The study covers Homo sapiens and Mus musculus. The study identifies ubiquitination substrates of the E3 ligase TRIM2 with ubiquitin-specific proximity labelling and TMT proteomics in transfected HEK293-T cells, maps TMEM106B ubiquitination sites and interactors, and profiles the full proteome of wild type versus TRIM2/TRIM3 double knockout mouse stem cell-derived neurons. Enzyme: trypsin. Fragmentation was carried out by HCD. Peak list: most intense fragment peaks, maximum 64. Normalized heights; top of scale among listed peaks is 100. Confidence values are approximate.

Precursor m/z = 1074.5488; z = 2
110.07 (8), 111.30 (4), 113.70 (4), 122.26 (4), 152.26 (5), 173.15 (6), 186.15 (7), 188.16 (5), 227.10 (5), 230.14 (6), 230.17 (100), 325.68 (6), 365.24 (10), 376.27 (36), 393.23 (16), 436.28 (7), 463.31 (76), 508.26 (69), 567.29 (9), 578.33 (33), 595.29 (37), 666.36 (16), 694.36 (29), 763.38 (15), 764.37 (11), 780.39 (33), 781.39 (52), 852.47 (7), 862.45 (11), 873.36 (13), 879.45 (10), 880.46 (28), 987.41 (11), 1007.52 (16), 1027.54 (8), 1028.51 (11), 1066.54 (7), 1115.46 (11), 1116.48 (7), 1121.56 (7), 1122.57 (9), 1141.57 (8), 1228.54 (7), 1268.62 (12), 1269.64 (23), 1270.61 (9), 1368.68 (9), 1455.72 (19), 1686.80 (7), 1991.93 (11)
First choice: [TMT6plex]-YDSVSVFNGAVSDDSK[TMT6plex]
Probability correct: 99%
Molecular formula: C88[13C]8H148N20[15N]2O33
Monoisotopic mass: 2147.0788 Da
Precursor error: +2.0 ppm
Bonds covered: 14 of 15
Species: Mus musculus
Measured neutral mass: 2147.083 Da
Peak labels: y1 (376.27); y2 (463.31); y3 (578.33); y5 (780.39); y6 (879.45); y8 (1007.52); y9 (1121.56); y10 (1268.62); b1 (393.23); b2 (508.26); b3 (595.29); b4 (694.36); b5 (781.39); b6 (880.46); b7 (1027.54); b8 (1141.57); b10 (1269.64); b11 (1368.68); b12 (1455.72); b5-H2O (763.38); b6-H2O (862.45); a1 (365.24); a3 (567.29); a4 (666.36); cleaved tag (230.17); y9 13C (1122.57)